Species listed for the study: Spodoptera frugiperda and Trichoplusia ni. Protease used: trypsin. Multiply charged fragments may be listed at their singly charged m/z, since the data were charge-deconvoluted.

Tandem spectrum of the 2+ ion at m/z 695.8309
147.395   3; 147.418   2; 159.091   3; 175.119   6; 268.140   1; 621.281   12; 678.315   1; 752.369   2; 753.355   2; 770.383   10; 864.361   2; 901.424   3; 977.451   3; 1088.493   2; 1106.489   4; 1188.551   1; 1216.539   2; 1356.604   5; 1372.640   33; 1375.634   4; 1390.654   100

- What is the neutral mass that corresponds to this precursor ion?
  That works out to 1389.647 Da: (m/z − 1.00728) × 2.

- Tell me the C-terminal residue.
  R (arginine).

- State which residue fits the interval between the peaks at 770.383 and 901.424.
  Between the peaks lies a gap of 131.041, matching methionine (M), for which the residue mass is 131.040.

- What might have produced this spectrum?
  1. QREIQDMWER, secure, 99%

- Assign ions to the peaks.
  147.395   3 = none; 147.418   2 = none; 159.091   3 = imm. W; 175.119   6 = y1; 268.140   1 = b2-NH3; 621.281   12 = y4; 678.315   1 = none; 752.369   2 = b6-H2O; 753.355   2 = b6-NH3; 770.383   10 = b6; 864.361   2 = y6; 901.424   3 = b7; 977.451   3 = y7; 1088.493   2 = y8-H2O; 1106.489   4 = y8; 1188.551   1 = a9; 1216.539   2 = b9; 1356.604   5 = none; 1372.640   33 = none; 1375.634   4 = none; 1390.654   100 = precursor

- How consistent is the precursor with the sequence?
  A theoretical m/z of 695.8302 puts the error at +0.9 ppm.

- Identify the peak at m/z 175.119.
  What appears at m/z 175.119 is y1, namely the last residue (R), charge 1+.